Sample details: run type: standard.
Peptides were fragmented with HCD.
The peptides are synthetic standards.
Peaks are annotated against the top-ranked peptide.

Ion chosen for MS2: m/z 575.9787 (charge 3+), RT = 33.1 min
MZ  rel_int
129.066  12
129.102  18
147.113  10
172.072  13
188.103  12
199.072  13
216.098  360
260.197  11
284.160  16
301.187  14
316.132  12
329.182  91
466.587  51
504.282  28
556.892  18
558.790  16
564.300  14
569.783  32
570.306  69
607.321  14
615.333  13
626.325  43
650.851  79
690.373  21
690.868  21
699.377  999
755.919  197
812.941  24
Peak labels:
* 129.102 = y1-H2O
* 147.113 = y1
* 188.103 = a2
* 199.072 = b2-NH3
* 216.098 = b2
* 260.197 = y2
* 301.187 = a3
* 329.182 = b3
* 466.587 = y12+++
* 504.282 = y13+++
* 558.790 = y9++
* 570.306 = precursor-NH3+++
* 615.333 = y10++
* 650.851 = y11++
* 690.868 = y12-NH3++
* 699.377 = y12++
* 755.919 = y13++
* 812.941 = y14++
Ranked matches:
1) TNLPALNRFC[Carbamidomethyl]HAALK (99%)
Chemical formula: C76H124N24O20S | Calculated monoisotopic mass: 1724.9144 Da | Precursor mass error: -0.1 ppm | Bond coverage: 8 of 14 | Neutral mass: 1724.914 Da | Order not fixed by the main ion series: N7-A13